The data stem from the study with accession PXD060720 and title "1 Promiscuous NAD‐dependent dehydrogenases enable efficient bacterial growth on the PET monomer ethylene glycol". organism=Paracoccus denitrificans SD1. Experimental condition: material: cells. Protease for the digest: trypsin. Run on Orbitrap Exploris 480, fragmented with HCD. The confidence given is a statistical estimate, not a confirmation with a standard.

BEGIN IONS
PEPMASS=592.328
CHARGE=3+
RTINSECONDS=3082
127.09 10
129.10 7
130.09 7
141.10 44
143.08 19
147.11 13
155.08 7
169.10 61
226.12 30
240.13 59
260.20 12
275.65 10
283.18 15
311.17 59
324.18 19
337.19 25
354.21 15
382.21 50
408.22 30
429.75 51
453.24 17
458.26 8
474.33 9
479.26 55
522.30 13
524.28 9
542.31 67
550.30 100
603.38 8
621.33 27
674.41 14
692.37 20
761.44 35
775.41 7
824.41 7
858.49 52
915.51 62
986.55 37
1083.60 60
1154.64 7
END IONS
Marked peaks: 147.11 is y1, 260.20 is y2, 474.33 is y4, 603.38 is y5, 674.41 is y6, 761.44 is y7, 858.49 is y8, 429.75 is y8^2, 915.51 is y9, 458.26 is y9^2, 986.55 is y10, 1083.60 is y11, 542.31 is y11^2, 1154.64 is y12, 143.08 is b2, 240.13 is b3, 311.17 is b4, 408.22 is b5, 479.26 is b6, 550.30 is b7, 621.33 is b8, 692.37 is b9, 129.10 is y1-H2O, 130.09 is y1-NH3, 283.18 is a4, 522.30 is a7, 127.09 is int. GP-CO, 141.10 is int. AP-CO, 155.08 is int. GP, 169.10 is int. AP, 226.12 is int. PAG, 337.19 is int. APAP, 382.21 is int. PAAAA
Sequences that fit: {"AAPAPAAAAPAGPSAETILK": "firm, 99%"}
Modified residues: none | Theoretical neutral mass: 1773.9625 Da | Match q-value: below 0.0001 | Stretches of unproven order: T17-I18